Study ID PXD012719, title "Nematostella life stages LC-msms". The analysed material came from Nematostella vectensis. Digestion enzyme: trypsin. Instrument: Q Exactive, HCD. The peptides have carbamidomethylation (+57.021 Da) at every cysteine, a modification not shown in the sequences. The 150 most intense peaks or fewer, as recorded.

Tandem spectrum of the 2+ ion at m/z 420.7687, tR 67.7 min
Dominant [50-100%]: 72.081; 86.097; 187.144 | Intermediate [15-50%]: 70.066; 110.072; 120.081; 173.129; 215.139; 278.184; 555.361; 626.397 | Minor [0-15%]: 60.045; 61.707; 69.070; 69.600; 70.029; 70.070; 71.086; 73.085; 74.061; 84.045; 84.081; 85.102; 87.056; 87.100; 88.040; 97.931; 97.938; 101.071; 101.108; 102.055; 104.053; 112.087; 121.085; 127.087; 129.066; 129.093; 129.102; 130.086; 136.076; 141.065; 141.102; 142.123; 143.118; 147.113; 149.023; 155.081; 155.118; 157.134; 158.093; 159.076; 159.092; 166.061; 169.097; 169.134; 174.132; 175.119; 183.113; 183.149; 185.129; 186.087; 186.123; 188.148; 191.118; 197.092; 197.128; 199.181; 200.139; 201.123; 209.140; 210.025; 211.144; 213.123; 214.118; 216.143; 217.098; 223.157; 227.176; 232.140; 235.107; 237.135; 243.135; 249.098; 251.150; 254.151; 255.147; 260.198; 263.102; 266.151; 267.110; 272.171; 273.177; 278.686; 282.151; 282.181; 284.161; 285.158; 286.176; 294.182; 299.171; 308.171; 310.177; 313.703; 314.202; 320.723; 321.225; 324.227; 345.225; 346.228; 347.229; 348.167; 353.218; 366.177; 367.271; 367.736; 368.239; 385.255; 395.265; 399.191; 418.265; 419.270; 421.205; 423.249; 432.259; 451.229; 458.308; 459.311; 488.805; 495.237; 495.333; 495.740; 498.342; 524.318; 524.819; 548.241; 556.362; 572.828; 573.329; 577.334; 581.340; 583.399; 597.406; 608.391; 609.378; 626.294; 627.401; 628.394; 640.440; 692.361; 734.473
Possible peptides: {"TIAPLIGR": 0.99}
Theoretical neutral mass: 839.5229 Da
From protein: Cell division cycle 5-related protein (cdc5l, A7SD85)
Residues: 84-91
Species: Nematostella vectensis
Precursor neutral mass: 839.523 Da
Stretches of unproven order: T1-I2
Fragment annotation: 175.12 -> y1 | 232.14 -> y2 | 345.23 -> y3 | 458.31 -> y4 | 555.36 -> y5 | 278.18 -> y5++ | 626.40 -> y6 | 313.70 -> y6++ | 215.14 -> b2 | 286.18 -> b3 | 158.09 -> y1-NH3 | 197.13 -> b2-H2O | 74.06 -> a1 | 187.14 -> a2 | 141.10 -> AP-CO internal | 157.13 -> IA-CO internal | 169.10 -> AP internal | 183.15 -> PL-CO internal | 185.13 -> IA internal | 199.18 -> LI-CO internal | 211.14 -> PL internal | 227.18 -> LI internal | 282.18 -> IAP internal | 324.23 -> PLI internal | 395.27 -> IAPL internal | 70.07 -> P immonium | 86.10 -> L/I immonium | 112.09 -> R-NH3 immonium | 87.10 -> L/I immonium isotope | 188.15 -> a2 isotope | 216.14 -> b2 isotope | 278.69 -> y5++ isotope | 314.20 -> y6++ isotope | 346.23 -> y3 isotope | 347.23 -> y3 2nd isotope | 459.31 -> y4 isotope | 556.36 -> y5 isotope | 627.40 -> y6 isotope